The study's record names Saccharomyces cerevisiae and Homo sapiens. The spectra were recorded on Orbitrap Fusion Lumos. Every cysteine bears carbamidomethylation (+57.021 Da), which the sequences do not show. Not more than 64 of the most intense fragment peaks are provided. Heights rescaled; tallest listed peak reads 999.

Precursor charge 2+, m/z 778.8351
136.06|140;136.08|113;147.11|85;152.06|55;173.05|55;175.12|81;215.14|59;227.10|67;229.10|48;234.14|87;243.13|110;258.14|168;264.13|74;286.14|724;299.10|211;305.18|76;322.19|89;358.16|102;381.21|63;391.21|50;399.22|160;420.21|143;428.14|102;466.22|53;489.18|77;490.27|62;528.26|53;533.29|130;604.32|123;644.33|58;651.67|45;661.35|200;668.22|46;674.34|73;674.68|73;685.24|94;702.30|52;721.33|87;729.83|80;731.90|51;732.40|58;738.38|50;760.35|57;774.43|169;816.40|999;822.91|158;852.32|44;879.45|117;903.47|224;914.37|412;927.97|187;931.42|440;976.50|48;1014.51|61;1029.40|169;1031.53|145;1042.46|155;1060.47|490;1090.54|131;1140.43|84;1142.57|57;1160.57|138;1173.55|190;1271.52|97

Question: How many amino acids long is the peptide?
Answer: 13 residues.

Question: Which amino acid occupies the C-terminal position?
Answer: Arginine (R)

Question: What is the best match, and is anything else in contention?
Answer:
#1 DGLLEDPDNVS(ph)FR, secure, 99%

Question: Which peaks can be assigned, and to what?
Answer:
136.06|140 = none;136.08|113 = none;147.11|85 = none;152.06|55 = none;173.05|55 = b2;175.12|81 = y1;215.14|59 = LE-CO internal;227.10|67 = none;229.10|48 = none;234.14|87 = none;243.13|110 = LE internal;258.14|168 = a3;264.13|74 = none;286.14|724 = b3;299.10|211 = none;305.18|76 = none;322.19|89 = y2;358.16|102 = LED internal;381.21|63 = b4-H2O;391.21|50 = y3-H3PO4;399.22|160 = b4;420.21|143 = none;428.14|102 = none;466.22|53 = y8-H3PO4++;489.18|77 = y3;490.27|62 = y4-H3PO4;528.26|53 = b5;533.29|130 = none;604.32|123 = y5-H3PO4;644.33|58 = none;651.67|45 = none;661.35|200 = none;668.22|46 = none;674.34|73 = none;674.68|73 = none;685.24|94 = none;702.30|52 = y5;721.33|87 = none;729.83|80 = none;731.90|51 = none;732.40|58 = none;738.38|50 = none;760.35|57 = none;774.43|169 = none;816.40|999 = y7-H3PO4;822.91|158 = none;852.32|44 = none;879.45|117 = none;903.47|224 = none;914.37|412 = y7;927.97|187 = none;931.42|440 = y8-H3PO4;976.50|48 = none;1014.51|61 = none;1029.40|169 = y8;1031.53|145 = none;1042.46|155 = none;1060.47|490 = y9-H3PO4;1090.54|131 = none;1140.43|84 = y9-H2O;1142.57|57 = none;1160.57|138 = none;1173.55|190 = y10-H3PO4;1271.52|97 = y10

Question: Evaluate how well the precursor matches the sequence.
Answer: Using the theoretical m/z of 778.8351, one obtains an error of +0.1 ppm.